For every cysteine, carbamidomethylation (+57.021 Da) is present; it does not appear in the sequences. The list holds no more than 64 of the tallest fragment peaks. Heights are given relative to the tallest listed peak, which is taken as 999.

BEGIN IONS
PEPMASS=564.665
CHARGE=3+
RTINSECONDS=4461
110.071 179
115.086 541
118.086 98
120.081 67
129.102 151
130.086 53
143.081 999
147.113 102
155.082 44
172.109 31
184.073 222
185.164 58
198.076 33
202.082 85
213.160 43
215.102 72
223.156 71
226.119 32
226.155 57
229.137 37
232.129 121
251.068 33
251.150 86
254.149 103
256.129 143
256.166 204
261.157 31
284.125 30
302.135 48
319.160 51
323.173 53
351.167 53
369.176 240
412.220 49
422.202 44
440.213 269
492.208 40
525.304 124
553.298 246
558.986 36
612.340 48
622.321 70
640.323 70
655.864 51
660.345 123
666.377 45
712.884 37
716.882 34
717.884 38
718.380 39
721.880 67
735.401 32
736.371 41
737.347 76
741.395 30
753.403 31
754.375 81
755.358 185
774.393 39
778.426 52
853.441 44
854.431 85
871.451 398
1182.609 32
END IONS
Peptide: [Myristoyl]-GNSALRAHVETAQK, 0.40; else none of these, 0.60
Precursor neutral mass: 1690.973 Da
Peak annotations: 110.07 = immonium H; 129.10 = y1-H2O; 130.09 = y1-NH3; 147.11 = y1; 558.99 = precursor-NH3+++; 612.34 = y11++; 655.86 = y12++; 712.88 = y13++

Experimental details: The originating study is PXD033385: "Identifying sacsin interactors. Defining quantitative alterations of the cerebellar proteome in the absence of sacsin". The study covers Homo sapiens and Mus musculus. Sample details: strain: C57BL/6; material: cerebellum; genotype: wild type; extract: whole tissue lysate (8 M urea); method: Orbitrap Exploris 480. The digest was prepared with trypsin. The data were collected using HCD fragmentation.